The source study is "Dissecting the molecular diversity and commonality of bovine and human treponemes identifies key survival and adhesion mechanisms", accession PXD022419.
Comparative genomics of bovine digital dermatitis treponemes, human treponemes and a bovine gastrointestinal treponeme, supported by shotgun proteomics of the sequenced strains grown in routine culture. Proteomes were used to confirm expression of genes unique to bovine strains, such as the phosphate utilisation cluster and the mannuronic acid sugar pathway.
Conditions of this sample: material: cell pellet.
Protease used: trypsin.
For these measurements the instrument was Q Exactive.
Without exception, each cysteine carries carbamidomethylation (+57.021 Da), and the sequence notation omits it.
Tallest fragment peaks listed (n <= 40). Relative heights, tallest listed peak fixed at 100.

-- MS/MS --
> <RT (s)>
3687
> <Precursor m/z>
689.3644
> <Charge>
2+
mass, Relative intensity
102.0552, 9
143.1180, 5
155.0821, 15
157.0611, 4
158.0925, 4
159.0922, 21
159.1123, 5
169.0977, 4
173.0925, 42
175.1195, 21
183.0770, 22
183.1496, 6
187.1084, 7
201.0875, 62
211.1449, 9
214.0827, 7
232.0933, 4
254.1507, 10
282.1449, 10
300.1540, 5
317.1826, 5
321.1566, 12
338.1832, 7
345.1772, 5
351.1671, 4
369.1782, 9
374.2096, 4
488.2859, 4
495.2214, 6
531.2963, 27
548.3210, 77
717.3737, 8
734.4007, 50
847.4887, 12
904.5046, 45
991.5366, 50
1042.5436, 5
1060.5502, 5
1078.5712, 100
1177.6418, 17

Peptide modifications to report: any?
No, nothing to report.

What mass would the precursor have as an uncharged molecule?
1376.714 Da, which is the difference m/z − 1.00728 multiplied by 2.

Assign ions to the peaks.
175.1195 y1, 338.1832 y2, 548.3210 y4, 734.4007 y5, 847.4887 y6, 904.5046 y7, 991.5366 y8, 1078.5712 y9, 1177.6418 y10, 201.0875 b2, 300.1540 b3, 158.0925 y1-NH3, 321.1566 y2-NH3, 531.2963 y4-NH3, 717.3737 y5-NH3, 183.0770 b2-H2O, 282.1449 b3-H2O, 369.1782 b4-H2O, 102.0552 a1, 173.0925 a2, 159.1123 VS-CO internal, 169.0977 VS-H2O internal, 183.1496 PL-CO internal, 187.1084 VS internal, 211.1449 PL internal, 214.0827 SSG-H2O internal, 232.0933 SSG internal, 345.1772 AVSS internal, 374.2096 PLY internal, 159.0922 immonium W

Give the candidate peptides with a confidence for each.
EAVSSGLWPLYR
Conf.: firm

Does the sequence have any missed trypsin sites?
No missed cleavages.

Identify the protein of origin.
Putative 2-oxoacid-flavodoxin fused oxidoreductase:conserved protein 4Fe-4S cluster binding protein (ydbK, A0A0B7GX55, Treponema phagedenis), residues 1102 to 1113 (shared; other genes: 1).

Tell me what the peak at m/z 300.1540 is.
What appears at m/z 300.1540 is b3, namely the first 3 residues (EAV), charge 1+.